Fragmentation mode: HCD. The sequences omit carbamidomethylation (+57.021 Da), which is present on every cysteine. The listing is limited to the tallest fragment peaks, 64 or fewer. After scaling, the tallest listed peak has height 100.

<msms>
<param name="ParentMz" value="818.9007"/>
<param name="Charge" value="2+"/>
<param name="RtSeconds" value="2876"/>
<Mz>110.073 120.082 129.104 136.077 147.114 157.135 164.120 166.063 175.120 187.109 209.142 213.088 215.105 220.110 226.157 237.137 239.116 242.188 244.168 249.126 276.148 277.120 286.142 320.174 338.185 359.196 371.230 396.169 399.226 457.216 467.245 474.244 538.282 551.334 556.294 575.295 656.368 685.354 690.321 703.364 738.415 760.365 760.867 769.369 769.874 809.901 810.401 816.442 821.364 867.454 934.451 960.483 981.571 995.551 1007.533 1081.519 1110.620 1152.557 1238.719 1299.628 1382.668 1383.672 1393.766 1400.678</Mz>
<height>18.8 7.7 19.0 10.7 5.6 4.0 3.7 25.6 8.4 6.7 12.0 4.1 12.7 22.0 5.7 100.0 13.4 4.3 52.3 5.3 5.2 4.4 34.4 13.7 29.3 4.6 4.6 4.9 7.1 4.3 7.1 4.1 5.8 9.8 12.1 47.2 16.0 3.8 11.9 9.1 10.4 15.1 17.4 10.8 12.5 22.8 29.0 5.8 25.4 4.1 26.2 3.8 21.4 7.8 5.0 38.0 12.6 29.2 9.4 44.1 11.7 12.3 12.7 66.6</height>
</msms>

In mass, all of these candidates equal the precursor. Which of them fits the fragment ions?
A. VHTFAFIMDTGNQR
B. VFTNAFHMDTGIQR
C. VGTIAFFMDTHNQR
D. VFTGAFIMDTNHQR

(A)

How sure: almost certain, 99%
Annotated peaks: y1 at 175.12, y4 at 474.24, y5 at 575.30, y6 at 690.32, y7 at 821.36, y8 at 934.45, y9 at 1081.52, y10 at 1152.56, y11 at 1299.63, y12 at 1400.68, y13++ at 769.37, b2 at 237.14, b3 at 338.19, b5 at 556.29, b6 at 703.36, b7 at 816.44, y4-NH3 at 457.22, y12-H2O at 1382.67, y13-H2O++ at 760.37, b3-H2O at 320.17, b4-H2O at 467.25, b5-H2O at 538.28, b6-H2O at 685.35, a2 at 209.14, parent-H2O++ at 809.90, int HT at 239.12, int TF at 249.13, immonium H at 110.07, immonium F at 120.08, y13-H2O++ isotope at 760.87, y13++ isotope at 769.87, parent-H2O++ isotope at 810.40, y12-H2O isotope at 1383.67